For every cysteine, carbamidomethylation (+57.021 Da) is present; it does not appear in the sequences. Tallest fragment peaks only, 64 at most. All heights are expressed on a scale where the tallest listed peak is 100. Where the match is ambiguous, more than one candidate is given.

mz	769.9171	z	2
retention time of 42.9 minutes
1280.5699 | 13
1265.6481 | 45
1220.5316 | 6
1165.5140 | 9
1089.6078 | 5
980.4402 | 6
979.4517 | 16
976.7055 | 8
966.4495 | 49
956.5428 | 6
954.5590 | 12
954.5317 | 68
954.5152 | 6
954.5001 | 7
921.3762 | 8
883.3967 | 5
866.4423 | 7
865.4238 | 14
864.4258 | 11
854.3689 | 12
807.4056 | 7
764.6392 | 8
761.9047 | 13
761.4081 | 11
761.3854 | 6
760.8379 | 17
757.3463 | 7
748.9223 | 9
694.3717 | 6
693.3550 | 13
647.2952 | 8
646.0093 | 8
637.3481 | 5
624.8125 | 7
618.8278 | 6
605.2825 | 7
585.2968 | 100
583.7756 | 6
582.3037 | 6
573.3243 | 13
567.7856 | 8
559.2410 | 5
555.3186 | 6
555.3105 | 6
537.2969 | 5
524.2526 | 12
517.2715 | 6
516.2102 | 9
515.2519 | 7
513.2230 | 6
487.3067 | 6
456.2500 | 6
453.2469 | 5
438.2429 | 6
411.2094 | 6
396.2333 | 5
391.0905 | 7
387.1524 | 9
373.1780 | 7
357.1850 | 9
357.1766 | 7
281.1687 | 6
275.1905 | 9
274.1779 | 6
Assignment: RAEIDPNILQDVR
Conf.: 90%
PTMs: none
Molecular formula: C65H111N21O22
Calculated monoisotopic mass: 1537.8213 Da
Precursor mass error: -1.0 ppm
Protein's organism: Candidatus Lokiarchaeum
Assignments: 517.2715 y4, 954.5317 y8, 357.1850 b3, 585.2968 b5, 1265.6481 b11, 453.2469 b4-NH3, 624.8125 b11-NH3²⁺, 761.4081 p-NH3²⁺, 357.1766 LQD internal, 761.9047 p-NH3²⁺ 13C

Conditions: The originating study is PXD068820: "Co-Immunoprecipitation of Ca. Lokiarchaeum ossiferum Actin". Organism(s): Candidatus Lokiarchaeum ossiferum. Recorded for this sample: material: formaldehyde-crosslinked cell lysate; treatment: IgG beads (control); extract: immunoprecipitation, on-bead digest. The protease here was trypsin. Mass spectrometer: timsTOF HT.